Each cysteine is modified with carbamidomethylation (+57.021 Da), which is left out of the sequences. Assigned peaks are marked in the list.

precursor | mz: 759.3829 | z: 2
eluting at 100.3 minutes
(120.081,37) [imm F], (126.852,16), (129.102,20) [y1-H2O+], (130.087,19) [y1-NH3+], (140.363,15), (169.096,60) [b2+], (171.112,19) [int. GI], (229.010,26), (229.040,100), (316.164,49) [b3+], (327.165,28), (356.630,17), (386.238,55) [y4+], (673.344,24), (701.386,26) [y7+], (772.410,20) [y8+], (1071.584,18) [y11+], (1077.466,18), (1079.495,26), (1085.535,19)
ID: PAFMEGIALSDPAAK [90%]
Mods: none; Monoisotopic mass: 1516.7596 Da; Mass error: -5.5 ppm; Matched intensity: 53%; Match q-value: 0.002; Organism: Homo sapiens; Neutral mass: 1516.751 Da; Specificity: one end was not made by the enzyme

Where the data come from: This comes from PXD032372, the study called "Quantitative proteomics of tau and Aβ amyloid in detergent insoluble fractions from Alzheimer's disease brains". Organism: Homo sapiens. Sample conditions: material: frontal cortex; clinical group: Alzheimer's disease. Proteolysis was carried out with trypsin. Fragmentation: HCD; instrument: Orbitrap Eclipse.